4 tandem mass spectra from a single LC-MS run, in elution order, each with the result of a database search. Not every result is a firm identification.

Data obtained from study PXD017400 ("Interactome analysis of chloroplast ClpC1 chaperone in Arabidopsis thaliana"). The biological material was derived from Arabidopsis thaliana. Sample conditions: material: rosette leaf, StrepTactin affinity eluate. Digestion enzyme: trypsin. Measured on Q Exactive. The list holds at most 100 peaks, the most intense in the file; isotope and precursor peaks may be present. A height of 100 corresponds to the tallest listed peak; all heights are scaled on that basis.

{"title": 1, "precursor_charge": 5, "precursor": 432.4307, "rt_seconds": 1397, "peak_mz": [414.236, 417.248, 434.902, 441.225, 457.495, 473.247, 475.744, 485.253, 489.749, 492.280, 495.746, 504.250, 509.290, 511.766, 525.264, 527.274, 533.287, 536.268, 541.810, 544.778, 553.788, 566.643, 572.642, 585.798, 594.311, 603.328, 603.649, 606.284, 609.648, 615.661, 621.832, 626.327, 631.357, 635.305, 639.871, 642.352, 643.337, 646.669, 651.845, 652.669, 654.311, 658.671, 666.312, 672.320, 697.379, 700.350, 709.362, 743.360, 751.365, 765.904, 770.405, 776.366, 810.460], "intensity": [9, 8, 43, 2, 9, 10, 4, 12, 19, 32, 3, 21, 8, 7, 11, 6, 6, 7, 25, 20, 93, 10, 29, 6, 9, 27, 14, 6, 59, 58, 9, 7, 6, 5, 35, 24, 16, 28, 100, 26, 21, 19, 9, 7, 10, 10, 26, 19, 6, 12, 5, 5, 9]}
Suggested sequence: unknown

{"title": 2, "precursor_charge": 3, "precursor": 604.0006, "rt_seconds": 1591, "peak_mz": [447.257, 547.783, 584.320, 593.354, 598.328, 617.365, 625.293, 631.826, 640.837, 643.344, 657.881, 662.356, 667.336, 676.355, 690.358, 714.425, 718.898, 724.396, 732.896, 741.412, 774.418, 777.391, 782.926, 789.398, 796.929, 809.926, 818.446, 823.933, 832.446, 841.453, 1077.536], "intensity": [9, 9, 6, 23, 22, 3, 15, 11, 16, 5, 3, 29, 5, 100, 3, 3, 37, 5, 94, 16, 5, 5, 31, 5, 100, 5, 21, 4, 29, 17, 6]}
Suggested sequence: D(-18.01)REIELRAEVSAIQAK (confidence 55%); else DRE(-18.01)IELRAEVSAIQAK (confidence 30%)
Too few site-determining ions to place the modification firmly.
Ions assigned (best match):
547.78: b9^2+
593.35: y11^2+
598.33: p-NH3^3+
617.37: y6
625.29: b5
631.83: b11-H2O^2+
640.84: b11^2+
657.88: y12^2+
676.36: b12^2+
714.43: y13^2+
732.90: b13^2+
796.93: b14^2+
823.93: b15-NH3^2+
832.45: b15^2+
1077.54: b9-NH3

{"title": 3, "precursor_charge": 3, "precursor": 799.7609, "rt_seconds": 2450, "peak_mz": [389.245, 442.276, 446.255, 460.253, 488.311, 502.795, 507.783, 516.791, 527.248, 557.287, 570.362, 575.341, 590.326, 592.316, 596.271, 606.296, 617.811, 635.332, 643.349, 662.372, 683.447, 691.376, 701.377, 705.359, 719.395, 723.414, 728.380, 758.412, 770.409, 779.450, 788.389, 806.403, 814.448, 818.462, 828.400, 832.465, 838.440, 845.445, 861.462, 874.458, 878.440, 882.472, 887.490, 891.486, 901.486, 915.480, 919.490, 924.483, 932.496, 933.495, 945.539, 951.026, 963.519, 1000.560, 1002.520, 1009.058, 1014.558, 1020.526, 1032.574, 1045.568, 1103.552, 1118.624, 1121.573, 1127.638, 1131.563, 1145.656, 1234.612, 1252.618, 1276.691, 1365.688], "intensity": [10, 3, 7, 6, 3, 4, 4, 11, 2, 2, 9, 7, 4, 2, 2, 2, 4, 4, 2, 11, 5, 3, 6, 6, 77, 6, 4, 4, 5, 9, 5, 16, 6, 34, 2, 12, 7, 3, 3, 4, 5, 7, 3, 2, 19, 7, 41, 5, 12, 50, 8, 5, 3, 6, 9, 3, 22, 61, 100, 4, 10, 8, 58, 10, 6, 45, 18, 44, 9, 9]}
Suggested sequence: TVDFKNTLLIMTSN(+0.98)VGSSVIEK (confidence 98%)
Molecular formula: C105H177N25O36S
Calculated monoisotopic mass: 2396.2509 Da
Bond coverage: 14 of 21
Ions assigned:
389.25: y3
460.25: b8^2+
488.31: y4
507.78: b9-H2O^2+
516.79: b9^2+
575.34: y5
617.81: y12-H2O^2+
662.37: y6
701.38: y7-H2O
705.36: b6
719.40: y7
788.39: b7-H2O
806.40: b7
818.46: y8
838.44: y16-NH3^2+
901.49: b8-H2O
915.48: y9-H2O
919.49: b8
933.50: y9
1002.52: y10-H2O
1014.56: b9-H2O
1020.53: y10
1032.57: b9
1103.55: y11-H2O
1121.57: y11
1127.64: b10-H2O
1145.66: b10
1234.61: y12-H2O
1252.62: y12
1276.69: b11
1365.69: y13

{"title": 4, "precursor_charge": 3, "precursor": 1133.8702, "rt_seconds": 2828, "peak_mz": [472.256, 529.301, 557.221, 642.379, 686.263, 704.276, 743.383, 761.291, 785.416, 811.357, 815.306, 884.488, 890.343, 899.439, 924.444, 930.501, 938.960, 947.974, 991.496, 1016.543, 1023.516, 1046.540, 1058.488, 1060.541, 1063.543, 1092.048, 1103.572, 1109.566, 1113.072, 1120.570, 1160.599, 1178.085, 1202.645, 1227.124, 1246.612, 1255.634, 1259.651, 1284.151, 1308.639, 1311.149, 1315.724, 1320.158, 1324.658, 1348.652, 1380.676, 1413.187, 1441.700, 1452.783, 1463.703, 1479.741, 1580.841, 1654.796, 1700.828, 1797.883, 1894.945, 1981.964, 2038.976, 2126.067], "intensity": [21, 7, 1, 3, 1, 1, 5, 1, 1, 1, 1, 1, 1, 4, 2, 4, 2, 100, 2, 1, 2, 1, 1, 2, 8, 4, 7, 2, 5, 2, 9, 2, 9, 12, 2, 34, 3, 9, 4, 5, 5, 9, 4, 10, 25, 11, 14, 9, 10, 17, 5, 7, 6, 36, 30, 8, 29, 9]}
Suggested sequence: AESETGEE(+57.02)GPMVTESDIQHIVSSWTGIPVEK (confidence 10%); else (+57.02)-AESETGEEGPMVTESDIQHIVSSWTGIPVEK (confidence 10%); else AESE(+57.02)TGEEGPMVTESDIQHIVSSWTGIPVEK (confidence 5%); else AE(+57.02)SETGEEGPMVTESDIQHIVSSWTGIPVEK (confidence 5%)
Too few site-determining ions to place the modification firmly.
Ions assigned (best match):
557.22: b6-H2O
642.38: y6
686.26: b7-H2O
704.28: b7
890.34: b8
1016.54: y9
1063.54: y19^2+
1103.57: y10
1113.07: y20^2+
1202.65: y11
1227.12: y22^2+
1255.63: y23^2+
1315.72: y12
1348.65: y24^2+
1413.19: y25^2+
1441.70: y26^2+
1452.78: y13
1580.84: y14
2126.07: y19